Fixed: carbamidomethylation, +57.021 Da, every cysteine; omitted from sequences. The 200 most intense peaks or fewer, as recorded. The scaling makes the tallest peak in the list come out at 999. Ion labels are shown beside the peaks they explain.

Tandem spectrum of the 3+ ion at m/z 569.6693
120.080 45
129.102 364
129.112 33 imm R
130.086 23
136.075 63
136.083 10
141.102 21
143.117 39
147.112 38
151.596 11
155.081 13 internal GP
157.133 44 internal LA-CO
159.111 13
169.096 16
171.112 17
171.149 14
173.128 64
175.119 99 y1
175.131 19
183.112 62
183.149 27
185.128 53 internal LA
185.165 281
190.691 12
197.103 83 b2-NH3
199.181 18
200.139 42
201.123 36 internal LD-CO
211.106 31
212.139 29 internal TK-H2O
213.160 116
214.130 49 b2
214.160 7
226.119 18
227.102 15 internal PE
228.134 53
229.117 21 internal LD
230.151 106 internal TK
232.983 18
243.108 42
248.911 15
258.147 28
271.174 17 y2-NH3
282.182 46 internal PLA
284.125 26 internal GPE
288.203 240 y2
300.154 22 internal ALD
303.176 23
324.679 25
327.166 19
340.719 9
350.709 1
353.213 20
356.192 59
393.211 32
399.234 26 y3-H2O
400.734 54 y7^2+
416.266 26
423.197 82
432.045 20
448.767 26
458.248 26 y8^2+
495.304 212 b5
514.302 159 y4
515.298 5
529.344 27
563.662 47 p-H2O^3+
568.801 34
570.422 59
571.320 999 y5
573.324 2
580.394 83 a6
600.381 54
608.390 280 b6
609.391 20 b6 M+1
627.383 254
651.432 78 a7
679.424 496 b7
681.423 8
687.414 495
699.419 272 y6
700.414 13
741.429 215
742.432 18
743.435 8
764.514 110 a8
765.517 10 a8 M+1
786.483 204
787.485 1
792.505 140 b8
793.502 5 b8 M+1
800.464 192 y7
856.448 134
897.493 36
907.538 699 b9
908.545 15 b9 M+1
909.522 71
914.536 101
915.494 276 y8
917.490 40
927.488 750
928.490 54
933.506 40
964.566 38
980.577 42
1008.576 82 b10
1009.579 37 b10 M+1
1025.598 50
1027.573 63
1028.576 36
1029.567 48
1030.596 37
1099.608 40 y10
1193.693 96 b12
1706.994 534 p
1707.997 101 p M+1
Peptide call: GRPLAIALDTKGPEIR (high, 99%)
Error: +1.3 ppm; Share of listed intensity explained: 56%; Bonds covered: 11 of 15; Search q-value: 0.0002; Protein match: Pyruvate kinase (CDC19, P46614)
Likely interfering peptide: LVADNPELLR, charge 2, m/z 570.32; its peaks: b2 (213.160) | y5 (627.383) | y6 (741.429) | y7 (856.448) | y8 (927.488)

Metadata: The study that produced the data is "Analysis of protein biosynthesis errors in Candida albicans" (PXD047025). The sample material stems from Candida albicans. Conditions of this sample: strain: T0; genotype: wild type; material: cells; medium: YPD; time: exponential phase (OD 1.0-1.5). Proteolysis was carried out with trypsin. MS instrument: Q Exactive.